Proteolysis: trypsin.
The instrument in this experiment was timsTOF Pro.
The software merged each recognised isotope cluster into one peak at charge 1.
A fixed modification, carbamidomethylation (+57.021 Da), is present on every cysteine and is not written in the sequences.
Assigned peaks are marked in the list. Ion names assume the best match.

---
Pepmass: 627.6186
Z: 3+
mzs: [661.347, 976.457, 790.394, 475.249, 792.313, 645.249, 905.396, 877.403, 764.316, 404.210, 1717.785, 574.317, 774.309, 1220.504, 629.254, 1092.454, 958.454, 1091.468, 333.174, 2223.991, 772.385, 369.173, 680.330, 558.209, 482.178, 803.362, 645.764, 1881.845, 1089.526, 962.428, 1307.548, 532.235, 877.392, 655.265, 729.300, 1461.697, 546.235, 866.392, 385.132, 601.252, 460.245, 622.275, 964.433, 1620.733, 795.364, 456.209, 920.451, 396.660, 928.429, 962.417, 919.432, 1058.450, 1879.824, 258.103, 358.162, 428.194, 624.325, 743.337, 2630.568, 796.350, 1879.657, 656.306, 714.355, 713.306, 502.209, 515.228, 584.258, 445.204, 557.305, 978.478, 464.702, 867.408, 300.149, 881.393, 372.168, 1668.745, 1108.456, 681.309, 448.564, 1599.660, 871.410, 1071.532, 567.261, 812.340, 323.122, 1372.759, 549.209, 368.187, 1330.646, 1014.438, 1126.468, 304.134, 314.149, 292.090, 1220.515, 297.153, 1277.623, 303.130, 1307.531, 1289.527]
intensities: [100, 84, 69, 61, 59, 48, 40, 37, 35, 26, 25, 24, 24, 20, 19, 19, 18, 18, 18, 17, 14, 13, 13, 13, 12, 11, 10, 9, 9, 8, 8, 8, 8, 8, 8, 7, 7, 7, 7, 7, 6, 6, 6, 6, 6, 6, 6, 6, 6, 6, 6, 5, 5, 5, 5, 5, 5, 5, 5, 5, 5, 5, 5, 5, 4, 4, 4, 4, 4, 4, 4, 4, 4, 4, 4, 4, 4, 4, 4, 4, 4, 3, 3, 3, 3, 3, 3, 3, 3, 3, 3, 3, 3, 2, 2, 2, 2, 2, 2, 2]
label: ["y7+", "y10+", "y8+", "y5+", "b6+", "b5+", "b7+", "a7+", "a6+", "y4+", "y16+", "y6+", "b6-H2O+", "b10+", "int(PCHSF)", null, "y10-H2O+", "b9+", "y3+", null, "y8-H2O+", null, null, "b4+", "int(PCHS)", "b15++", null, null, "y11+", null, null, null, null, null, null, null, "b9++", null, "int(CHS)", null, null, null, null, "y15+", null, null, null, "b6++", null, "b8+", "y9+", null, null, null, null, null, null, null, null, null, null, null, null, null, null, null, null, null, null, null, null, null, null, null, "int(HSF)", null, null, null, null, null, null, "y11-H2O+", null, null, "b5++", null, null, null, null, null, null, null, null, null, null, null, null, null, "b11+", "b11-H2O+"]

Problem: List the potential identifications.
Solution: YPCHSFIGEESVAAGEK
Estimated confidence: 99%

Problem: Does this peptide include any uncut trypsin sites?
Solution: No, none.